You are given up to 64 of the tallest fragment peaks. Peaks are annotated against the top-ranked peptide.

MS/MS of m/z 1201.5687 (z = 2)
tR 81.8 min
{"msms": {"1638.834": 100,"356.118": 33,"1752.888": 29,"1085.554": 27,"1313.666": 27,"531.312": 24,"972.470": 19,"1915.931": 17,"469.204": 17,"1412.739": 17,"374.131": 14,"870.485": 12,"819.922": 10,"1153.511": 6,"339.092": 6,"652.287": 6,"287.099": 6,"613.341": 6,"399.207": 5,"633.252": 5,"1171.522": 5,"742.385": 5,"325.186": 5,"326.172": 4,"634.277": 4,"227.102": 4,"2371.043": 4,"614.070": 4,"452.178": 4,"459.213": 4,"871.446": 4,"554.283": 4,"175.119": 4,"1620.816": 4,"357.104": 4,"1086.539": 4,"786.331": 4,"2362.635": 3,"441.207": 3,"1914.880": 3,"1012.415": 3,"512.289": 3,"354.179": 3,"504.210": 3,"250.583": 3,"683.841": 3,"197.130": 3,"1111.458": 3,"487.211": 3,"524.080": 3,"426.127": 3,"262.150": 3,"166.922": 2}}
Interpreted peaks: {"y1": 175.119, "int PE": 227.102, "y2": 262.150, "b3": 287.099, "int PEV": 326.172, "b4-H2O": 356.118, "b4-NH3": 357.104, "b4": 374.131, "y3": 399.207, "b5-H2O": 469.204, "b5": 487.211, "int YNPE": 504.210, "y4": 512.289, "int PEVLD": 554.283, "y5": 613.341, "b6-NH3": 633.252, "y6": 742.385, "y14++": 819.922, "y8": 972.470, "y9": 1085.554, "y11": 1313.666, "y12": 1412.739, "y14-H2O": 1620.816, "y14": 1638.834, "y15": 1752.888, "y16": 1915.931}
Peptide matches:
- DNGSIYNPEVLDITEETLHSR (99%)
Modified residues: none | Monoisotopic mass: 2401.1397 Da | Error: -7.0 ppm | Bond coverage: 15 of 20 | From protein: Large ribosomal subunit protein uL10 (RPLP0, P05388) | Stretches of unproven order: D1-G3, P8-E9, L11-D12, T14-E15

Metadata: Sample source (organism): Homo sapiens. The sample: clinical group: rheumatoid arthritis; material: CD14+ monocytes; treatment: tocilizumab; time: 4 months; method: LC-MS/MS Q Exactive. The method of fragmentation was HCD.